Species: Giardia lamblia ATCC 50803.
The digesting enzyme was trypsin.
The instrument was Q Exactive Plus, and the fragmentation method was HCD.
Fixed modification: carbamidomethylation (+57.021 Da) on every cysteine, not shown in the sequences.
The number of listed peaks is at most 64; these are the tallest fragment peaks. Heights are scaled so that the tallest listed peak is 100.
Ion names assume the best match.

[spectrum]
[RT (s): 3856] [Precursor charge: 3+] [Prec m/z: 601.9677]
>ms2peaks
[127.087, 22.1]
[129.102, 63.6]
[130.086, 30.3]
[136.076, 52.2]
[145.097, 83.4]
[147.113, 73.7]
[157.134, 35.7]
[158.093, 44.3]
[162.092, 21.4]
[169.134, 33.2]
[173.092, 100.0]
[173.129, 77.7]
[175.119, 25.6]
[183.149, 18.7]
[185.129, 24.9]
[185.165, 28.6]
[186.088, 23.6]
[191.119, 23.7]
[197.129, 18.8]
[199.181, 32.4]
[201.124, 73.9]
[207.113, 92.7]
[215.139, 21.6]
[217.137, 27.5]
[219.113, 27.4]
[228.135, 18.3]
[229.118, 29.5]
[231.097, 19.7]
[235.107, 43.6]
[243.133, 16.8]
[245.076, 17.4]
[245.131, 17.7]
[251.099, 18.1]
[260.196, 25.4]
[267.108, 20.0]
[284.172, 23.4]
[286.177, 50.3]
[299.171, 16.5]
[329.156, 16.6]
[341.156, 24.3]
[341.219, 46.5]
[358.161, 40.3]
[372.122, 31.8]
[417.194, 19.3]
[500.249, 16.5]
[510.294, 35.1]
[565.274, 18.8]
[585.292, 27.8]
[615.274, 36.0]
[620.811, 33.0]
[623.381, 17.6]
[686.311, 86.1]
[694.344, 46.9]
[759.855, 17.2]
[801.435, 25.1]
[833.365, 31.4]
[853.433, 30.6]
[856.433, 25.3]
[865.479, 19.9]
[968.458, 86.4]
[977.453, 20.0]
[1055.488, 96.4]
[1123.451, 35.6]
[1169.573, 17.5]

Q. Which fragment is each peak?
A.
147.113  y1
260.196  y2
856.433  y7
1169.573  y10
585.292  y10(2+)
620.811  y11(2+)
694.344  y12(2+)
759.855  y13(2+)
173.092  b2
286.177  b3
129.102  y1-H2O
130.086  y1-NH3
145.097  a2

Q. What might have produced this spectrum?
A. TALMFAAQNGHLECIK
Estimated probability: 0.99
Competing matches: none in contention

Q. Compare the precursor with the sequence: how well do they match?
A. By calculation the m/z is 601.9675, which means an error of +0.3 ppm.

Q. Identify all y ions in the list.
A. y1, y2, y7, y10, y11, y12 and y13.